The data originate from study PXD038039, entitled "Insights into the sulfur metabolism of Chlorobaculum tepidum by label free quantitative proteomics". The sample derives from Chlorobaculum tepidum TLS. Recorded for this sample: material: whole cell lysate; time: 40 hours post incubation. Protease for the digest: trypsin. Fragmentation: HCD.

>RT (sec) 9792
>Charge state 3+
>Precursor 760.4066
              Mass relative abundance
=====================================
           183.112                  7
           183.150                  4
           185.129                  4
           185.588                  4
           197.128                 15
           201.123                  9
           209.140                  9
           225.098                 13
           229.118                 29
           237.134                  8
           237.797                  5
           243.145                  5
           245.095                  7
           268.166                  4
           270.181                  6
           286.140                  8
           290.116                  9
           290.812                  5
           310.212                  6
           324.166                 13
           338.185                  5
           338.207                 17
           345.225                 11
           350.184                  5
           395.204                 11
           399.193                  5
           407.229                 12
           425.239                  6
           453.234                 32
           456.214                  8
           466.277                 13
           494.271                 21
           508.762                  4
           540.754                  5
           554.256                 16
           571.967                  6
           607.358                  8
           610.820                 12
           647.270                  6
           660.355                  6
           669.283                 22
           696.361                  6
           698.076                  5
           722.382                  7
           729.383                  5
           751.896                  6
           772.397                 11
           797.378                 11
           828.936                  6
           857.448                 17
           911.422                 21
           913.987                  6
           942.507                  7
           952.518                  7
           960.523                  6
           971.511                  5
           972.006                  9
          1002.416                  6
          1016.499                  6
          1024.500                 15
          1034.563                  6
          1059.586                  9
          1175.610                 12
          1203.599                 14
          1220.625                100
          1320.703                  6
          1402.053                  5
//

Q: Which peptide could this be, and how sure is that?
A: (-17.03)-QILDLGLSHVPVLNKDYTDR (very high, 99%)

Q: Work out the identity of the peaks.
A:
183.112  internal LS-H2O
197.128  a2+
201.123  internal LS
209.140  internal HV-CO
225.098  internal SH
229.118  internal LD
237.134  internal HV
243.145  internal NK
286.140  internal DLG
310.212  a3+
324.166  internal SHV
338.185  internal LSH
338.207  b3+
395.204  internal GLSH
399.193  y6++
425.239  a4+
453.234  b4+
456.214  y7++
554.256  y4+
610.820  y10++
660.355  y11++
669.283  y5+
772.397  y13++
797.378  y6+
828.936  y14++
857.448  y15++
911.422  y7+
913.987  y16++
942.507  b9-H2O+
960.523  b9+
971.511  y17++
972.006  y17++ 13C
1024.500  y8+
1059.586  b10+
1203.599  y10-NH3+
1220.625  y10+

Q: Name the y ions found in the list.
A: y4, y5, y6, y7, y8, y10, y11, y13, y14, y15, y16 and y17.

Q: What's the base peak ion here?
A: At m/z 1220.625: y10+, corresponding to the last 10 residues (PVLNKDYTDR), charge 1+.

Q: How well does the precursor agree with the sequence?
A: Compared with the calculated m/z (760.4059), the error amounts to +1.0 ppm.

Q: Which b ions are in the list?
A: b3, b4, b9 and b10.